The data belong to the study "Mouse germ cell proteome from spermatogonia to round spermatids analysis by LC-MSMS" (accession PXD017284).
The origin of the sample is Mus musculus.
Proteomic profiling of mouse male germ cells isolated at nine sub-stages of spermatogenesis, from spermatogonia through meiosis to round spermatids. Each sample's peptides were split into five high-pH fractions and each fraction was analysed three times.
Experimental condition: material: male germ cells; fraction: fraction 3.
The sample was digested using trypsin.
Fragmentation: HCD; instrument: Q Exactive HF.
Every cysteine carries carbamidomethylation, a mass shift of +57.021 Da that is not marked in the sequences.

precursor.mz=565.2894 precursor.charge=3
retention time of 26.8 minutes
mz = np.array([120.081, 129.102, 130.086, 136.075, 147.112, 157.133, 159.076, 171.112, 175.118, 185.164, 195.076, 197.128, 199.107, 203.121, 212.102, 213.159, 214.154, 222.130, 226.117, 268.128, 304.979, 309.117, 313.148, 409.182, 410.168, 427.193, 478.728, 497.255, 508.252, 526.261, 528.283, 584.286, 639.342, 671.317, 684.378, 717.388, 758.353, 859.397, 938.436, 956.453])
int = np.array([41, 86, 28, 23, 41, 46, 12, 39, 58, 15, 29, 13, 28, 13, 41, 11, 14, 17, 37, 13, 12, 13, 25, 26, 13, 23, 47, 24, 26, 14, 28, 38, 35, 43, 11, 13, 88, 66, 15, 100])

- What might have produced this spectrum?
  NPNTVIVPTSSSGQHR (prob. 98%)

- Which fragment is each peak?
  - internal PT-CO, 171.112
- y1, 175.118
- internal VI-CO, 185.164
- b2-NH3, 195.076
- internal VP, 197.128
- internal PT, 199.107
- b2, 212.102
- internal VI, 213.159
- b3-NH3, 309.117
- internal PNT, 313.148
- b4-H2O, 409.182
- b4-NH3, 410.168
- b4, 427.193
- y9^2, 478.728
- y4, 497.255
- b5-H2O, 508.252
- b5, 526.261
- y5, 584.286
- b6, 639.342
- y6, 671.317
- y7, 758.353
- y8, 859.397
- y9-H2O, 938.436
- y9, 956.453

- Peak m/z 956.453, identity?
  m/z 956.453, ion y9, the last 9 residues (PTSSSGQHR), charge 1+.

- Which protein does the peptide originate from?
  Centriolar satellite-associated tubulin polyglutamylase complex regulator 1 (Cstpp1, Q8BHR8), residues 168 to 183.

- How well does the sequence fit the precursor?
  Calculated m/z 565.2921 implies an error of -4.7 ppm.

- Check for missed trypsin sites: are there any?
  None were missed.